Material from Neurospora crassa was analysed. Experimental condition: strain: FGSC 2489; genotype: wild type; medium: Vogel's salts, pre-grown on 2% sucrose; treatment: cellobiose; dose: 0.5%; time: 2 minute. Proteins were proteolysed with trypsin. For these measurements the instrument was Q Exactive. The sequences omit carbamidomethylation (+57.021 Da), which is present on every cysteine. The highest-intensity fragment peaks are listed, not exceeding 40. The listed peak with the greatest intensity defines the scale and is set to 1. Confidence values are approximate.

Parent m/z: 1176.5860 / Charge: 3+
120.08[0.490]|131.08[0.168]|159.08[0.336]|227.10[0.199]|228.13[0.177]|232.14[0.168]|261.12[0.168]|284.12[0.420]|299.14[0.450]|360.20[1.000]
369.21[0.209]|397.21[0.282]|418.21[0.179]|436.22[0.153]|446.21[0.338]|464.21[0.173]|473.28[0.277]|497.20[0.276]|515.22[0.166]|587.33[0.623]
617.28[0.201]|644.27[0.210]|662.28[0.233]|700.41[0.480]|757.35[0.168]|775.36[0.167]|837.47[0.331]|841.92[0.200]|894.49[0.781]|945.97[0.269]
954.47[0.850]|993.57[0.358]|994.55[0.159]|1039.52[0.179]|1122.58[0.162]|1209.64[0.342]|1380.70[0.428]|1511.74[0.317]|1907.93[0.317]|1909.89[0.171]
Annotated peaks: 120.08 F immonium | 131.08 a2 | 159.08 b2 | 227.10 PE internal | 228.13 LN internal | 232.14 y2 | 284.12 PEG internal | 299.14 b4-H2O | 360.20 y4 | 397.21 GLPE internal | 436.22 a5 | 446.21 b5-H2O | 464.21 b5 | 473.28 y5 | 587.33 y6 | 662.28 b7-H2O | 700.41 y7 | 775.36 b8-H2O | 837.47 y8 | 894.49 y9 | 945.97 y19-NH3++ | 954.47 y19++ | 993.57 y10 | 1039.52 y21++ | 1209.64 y12 | 1380.70 y14 | 1511.74 y15 | 1907.93 y19
Proposed peptide: SATGFSELEASSLAVGLPEGLMGNSEVGHLNIGAGR
Posterior probability: 0.90
Modified residues: none | Molecular formula: C150H243N43O53S | Calculated monoisotopic mass: 3526.7362 Da | Cleavages seen: 15 of 35 | Protein: 2,3-bisphosphoglycerate-independent phosphoglycerate mutase (emp-6, Q7S5B2) | Residues: 43-78 | Measured neutral mass: 3526.736 Da | Order not fixed by the main ion series: S1-A2, T3-F5, S6-V15, G16-L17, P18-L21, G23-N24, S25-E26, G33-A34, G35-R36